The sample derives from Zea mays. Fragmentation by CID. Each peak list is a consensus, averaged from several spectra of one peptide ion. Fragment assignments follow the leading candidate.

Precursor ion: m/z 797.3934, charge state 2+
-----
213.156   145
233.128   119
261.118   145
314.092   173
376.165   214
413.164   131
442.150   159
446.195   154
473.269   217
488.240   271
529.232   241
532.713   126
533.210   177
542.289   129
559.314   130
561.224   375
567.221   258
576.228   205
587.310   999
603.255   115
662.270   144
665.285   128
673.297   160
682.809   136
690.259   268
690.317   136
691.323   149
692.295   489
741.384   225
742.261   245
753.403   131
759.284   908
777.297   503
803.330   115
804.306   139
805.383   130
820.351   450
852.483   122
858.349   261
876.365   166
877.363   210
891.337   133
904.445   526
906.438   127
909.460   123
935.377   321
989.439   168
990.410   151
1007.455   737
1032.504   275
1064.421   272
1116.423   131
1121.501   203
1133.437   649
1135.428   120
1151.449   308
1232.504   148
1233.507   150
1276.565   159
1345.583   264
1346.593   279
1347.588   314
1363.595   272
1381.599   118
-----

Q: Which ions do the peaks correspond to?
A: 690.317 = y6+; 1007.455 = y9+ +PGY; 1121.501 = y10+ +N; 1381.599 = y12+ +PY; 213.156 = b2+ +LV; 473.269 = b4+ +PY; 587.310 = b5+ +N; 741.384 = b7+ +PG; 904.445 = b8+ +Y; 1032.504 = b9+ +Q; 1276.565 = b11+ +DE; 1363.595 = b12+ +S; 673.297 = y6-NH3+; 989.439 = y9-H2O+; 1345.583 = b12-H2O+; 559.314 = a5+; 446.195 = internal PGYQ; 529.232 = internal PYNPG; 561.224 = internal PGYQD; 690.259 = internal PGYQDE; 692.295 = internal PYNPGY; 1346.593 = b12-H2O+ isotope; 1347.588 = b12-H2O+ 2nd isotope

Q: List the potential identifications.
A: LVPYNPGYQDESVL [very strong]